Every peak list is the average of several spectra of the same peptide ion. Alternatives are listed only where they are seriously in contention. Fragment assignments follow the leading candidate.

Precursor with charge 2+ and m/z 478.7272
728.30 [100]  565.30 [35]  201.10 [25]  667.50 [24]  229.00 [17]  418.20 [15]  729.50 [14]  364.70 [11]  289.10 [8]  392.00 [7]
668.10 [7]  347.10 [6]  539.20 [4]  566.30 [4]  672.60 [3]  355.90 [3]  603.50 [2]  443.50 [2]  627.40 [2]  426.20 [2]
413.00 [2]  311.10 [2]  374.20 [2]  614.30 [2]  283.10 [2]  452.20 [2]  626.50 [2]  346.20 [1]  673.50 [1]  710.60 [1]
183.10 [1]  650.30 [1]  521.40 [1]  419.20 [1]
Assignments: 201.10 -> a2; 229.00 -> b2; 289.10 -> y3; 364.70 -> y6²⁺; 392.00 -> b3; 418.20 -> y4; 419.20 -> y4+i; 539.20 -> b4; 565.30 -> y5; 566.30 -> y5+i; 668.10 -> b5; 728.30 -> y6
Likeliest peptide: DIYFEGGR
Confidence: 99%
Alternative assignments: n/a
Mods: none
Calculated monoisotopic mass: 955.4399 Da
Share of listed intensity explained: 75%
Cleavages seen: 4 of 7
From protein: Uncharacterized protein C11D3.15 (SPAC11D3.15, Q10094)
Protein positions: 674-681

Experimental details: The biological material was derived from Schizosaccharomyces pombe. The fragments were produced by CID. Low-resolution MS/MS; allow 0.5 m/z on fragment masses.